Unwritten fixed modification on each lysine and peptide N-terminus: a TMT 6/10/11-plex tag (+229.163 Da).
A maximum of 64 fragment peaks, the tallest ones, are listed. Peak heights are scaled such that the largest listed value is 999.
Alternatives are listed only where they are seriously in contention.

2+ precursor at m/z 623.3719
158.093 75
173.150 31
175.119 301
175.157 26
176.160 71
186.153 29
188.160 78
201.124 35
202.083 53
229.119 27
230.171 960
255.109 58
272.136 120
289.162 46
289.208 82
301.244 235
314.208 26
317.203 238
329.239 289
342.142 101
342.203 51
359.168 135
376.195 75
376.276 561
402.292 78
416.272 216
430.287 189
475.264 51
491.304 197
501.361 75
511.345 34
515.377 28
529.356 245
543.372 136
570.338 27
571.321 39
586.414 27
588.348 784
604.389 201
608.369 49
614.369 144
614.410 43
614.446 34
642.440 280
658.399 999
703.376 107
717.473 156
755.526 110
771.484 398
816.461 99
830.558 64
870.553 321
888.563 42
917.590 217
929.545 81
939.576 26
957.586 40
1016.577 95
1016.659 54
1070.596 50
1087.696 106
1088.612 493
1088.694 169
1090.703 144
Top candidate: SLLDLVSNR [secure]
Mods: only the fixed ones; Precursor error: +0.1 ppm; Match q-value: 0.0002; Measured neutral mass: 1244.729 Da
Assignments:
158.093 75 y1-NH3
173.150 31 ?
175.119 301 y1
175.157 26 ?
176.160 71 ?
186.153 29 ?
188.160 78 ?
201.124 35 internal LD-CO
202.083 53 internal SN
229.119 27 internal LD
230.171 960 whole tag
255.109 58 ?
272.136 120 y2-NH3
289.162 46 y2
289.208 82 a1
301.244 235 ?
314.208 26 ?
317.203 238 b1
329.239 289 ?
342.142 101 ?
342.203 51 internal LLD
359.168 135 y3-NH3
376.195 75 y3
376.276 561 ?
402.292 78 a2
416.272 216 ?
430.287 189 b2
475.264 51 y4
491.304 197 ?
501.361 75 ?
511.345 34 ?
515.377 28 a3
529.356 245 ?
543.372 136 b3
570.338 27 y5-H2O
571.321 39 y5-NH3
586.414 27 ?
588.348 784 y5
604.389 201 ?
608.369 49 ?
614.369 144 precursor-H2O++
614.410 43 ?
614.446 34 ?
642.440 280 ?
658.399 999 b4
703.376 107 y6
717.473 156 ?
755.526 110 ?
771.484 398 b5
816.461 99 y7
830.558 64 ?
870.553 321 b6
888.563 42 ?
917.590 217 ?
929.545 81 y8
939.576 26 b7-H2O
957.586 40 b7
1016.577 95 ?
1016.659 54 ?
1070.596 50 ?
1087.696 106 ?
1088.612 493 ?
1088.694 169 ?
1090.703 144 ?
Probably mixed in: VSLLIDK (2+), giving y1 at 376.276; b2 at 416.272; y2 at 491.304; b3 at 529.356; y3 at 604.389; b4 at 642.440; y4 at 717.473; b5 at 755.526; y5 at 830.558; y6 at 917.590

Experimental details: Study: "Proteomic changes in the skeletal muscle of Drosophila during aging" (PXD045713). Sample source (organism): Drosophila melanogaster. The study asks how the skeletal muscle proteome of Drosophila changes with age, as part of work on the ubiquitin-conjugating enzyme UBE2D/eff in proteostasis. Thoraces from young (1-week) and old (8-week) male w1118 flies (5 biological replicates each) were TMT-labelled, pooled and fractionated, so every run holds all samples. Thoraces (50 per sample) homogenised in 8 M urea, LysC/trypsin digestion, TMT 10-plex labelling, pooled, basic pH reverse-phase fractionation, acidic pH C18 nanoLC-MS/MS on Orbitrap Fusion, data-dependent HCD. Conditions of this sample: run type: fraction series; strain: w1118; material: thorax (skeletal muscle), male; mixed conditions: age 1 week and 8 weeks; fraction: 11. Protein digestion was performed with trypsin. Fragment spectra were generated by HCD and measured on Orbitrap Fusion.